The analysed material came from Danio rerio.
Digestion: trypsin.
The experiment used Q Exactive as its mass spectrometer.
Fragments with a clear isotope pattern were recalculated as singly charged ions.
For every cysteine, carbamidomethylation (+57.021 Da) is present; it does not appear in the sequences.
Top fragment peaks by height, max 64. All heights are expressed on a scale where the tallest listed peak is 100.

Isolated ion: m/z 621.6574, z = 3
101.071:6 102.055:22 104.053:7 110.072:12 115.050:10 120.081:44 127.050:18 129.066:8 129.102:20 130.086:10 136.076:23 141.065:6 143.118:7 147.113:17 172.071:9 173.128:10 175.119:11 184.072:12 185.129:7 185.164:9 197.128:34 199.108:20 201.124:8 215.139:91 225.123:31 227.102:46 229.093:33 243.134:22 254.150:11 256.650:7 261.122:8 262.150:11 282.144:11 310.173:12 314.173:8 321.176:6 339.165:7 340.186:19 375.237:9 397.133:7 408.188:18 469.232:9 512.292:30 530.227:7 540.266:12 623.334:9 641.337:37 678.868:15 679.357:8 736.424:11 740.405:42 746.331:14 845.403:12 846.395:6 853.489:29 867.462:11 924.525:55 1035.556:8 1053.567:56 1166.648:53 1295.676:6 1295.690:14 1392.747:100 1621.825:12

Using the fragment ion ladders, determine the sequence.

The precursor at m/z 621.6574 with charge 3+ has a neutral mass of 1861.950 Da.

In the y series, reading runs from the C-terminus and begins at water plus a proton (19.018):
y1 175.119: +156.101 = R
y2 262.150: +87.031 = S
y3 375.237: +113.087 = L/I
y4 512.292: +137.055 = H
y5 641.337: +129.045 = E
y6 740.405: +99.068 = V
y7 853.489: +113.084 = L/I
y8 924.525: +71.036 = A
y9 1053.567: +129.042 = E
y10 1166.648: +113.081 = L/I
y11 1295.690: +129.042 = E
y12 1392.747: +97.057 = P
Mass difference, last y ion to MH+: 470.21 = residues not identified by this step

So far the sequence reads <470.21>PELEALVEHLSR, with masses in place of the unread parts. Mass does not tell L from I, so L stands for either.

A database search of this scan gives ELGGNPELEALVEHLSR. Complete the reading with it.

Gap 470.21 -> ELGGN (470.213)
Calculated mass 1861.953 Da; observed 1861.950 Da.

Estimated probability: 99%
Peak identities:
102.06 → a1
110.07 → H immonium
115.05 → int(GG)
172.07 → int(GN)
173.13 → int(LS-CO)
175.12 → y1
185.13 → int(AL)
199.11 → int(PE-CO)
201.12 → int(LS)
215.14 → a2
225.12 → b2-H2O
227.10 → int(PE)
229.09 → int(GGN)
243.13 → b2
256.65 → y4 2+
262.15 → y2
282.14 → b3-H2O
314.17 → int(LEA)
339.17 → b4-H2O
340.19 → int(PEL)
375.24 → y3
469.23 → int(PELE)
512.29 → y4
540.27 → int(PELEA)
641.34 → y5
740.41 → y6
853.49 → y7
867.46 → y16 2+
924.53 → y8
1035.56 → y9-H2O
1053.57 → y9
1166.65 → y10
1295.69 → y11
1392.75 → y12